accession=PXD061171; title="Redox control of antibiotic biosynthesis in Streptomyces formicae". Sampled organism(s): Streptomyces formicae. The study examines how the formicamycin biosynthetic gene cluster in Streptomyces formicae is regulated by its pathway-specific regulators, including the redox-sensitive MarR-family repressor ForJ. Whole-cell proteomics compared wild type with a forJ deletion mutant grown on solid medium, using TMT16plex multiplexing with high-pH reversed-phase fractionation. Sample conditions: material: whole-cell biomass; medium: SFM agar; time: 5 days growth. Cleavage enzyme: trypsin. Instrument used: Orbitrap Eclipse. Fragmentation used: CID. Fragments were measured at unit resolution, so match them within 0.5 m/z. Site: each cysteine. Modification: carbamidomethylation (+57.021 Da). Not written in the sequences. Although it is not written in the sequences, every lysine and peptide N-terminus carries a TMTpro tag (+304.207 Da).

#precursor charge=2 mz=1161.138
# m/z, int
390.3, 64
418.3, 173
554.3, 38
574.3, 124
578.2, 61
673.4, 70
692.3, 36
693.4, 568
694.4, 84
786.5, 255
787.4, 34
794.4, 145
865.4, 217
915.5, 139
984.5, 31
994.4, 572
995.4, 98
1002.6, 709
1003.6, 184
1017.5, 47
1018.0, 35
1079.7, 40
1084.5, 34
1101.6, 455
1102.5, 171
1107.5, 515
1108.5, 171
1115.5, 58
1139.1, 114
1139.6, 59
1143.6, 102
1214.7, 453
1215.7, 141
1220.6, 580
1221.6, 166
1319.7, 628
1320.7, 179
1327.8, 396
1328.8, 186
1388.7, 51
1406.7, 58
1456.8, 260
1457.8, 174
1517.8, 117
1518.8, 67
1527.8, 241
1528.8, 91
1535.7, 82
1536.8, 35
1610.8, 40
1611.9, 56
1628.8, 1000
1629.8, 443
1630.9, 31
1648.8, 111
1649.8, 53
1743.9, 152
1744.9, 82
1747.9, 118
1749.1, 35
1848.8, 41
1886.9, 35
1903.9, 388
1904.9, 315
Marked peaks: 574.3: y5 | 673.4: y6 | 786.5: y7 | 915.5: y8 | 1002.6: y9 | 1101.6: y10 | 1214.7: y11 | 1327.8: y12 | 1456.8: y13 | 1527.8: y14 | 1628.8: y15 | 1743.9: y16 | 1903.9: y17 | 418.3: b1 | 578.2: b2 | 693.4: b3 | 794.4: b4 | 865.4: b5 | 994.4: b6 | 1107.5: b7 | 1220.6: b8 | 1319.7: b9 | 1406.7: b10 | 1535.7: b11 | 1648.8: b12 | 1747.9: b13 | 1848.8: b14 | 984.5: y9-H2O | 1084.5: y10-NH3 | 1610.8: y15-H2O | 1611.9: y15-NH3 | 1886.9: y17-NH3 | 1388.7: b10-H2O | 1517.8: b11-H2O | 390.3: a1 | 1079.7: a7 | 694.4: b3 iso1 | 787.4: y7 iso1 | 995.4: b6 iso1 | 1003.6: y9 iso1 | 1102.5: y10 iso1 | 1108.5: b7 iso1 | 1215.7: y11 iso1 | 1221.6: b8 iso1 | 1320.7: b9 iso1 | 1328.8: y12 iso1 | 1457.8: y13 iso1 | 1528.8: y14 iso1 | 1536.8: b11 iso1 | 1629.8: y15 iso1 | 1649.8: b12 iso1 | 1744.9: y16 iso1 | 1904.9: y17 iso1
Sequences that fit: {"LCDTAELLVSELVTNALR": "confident, 99%"}
Molecular formula: C94[13C]7H174N24[15N]2O33S
Calculated mass: 2320.2633 Da
Intensity explained: 95%
Bond coverage: 14 of 17
Protein: Serine phosphatase RsbU, regulator of sigma subunit (KY5_5192, A0A291QEI0)
Residues: 780-797
Species: Streptomyces formicae
Precursor neutral mass: 2320.261 Da
Residues the ladder does not order: N15-R18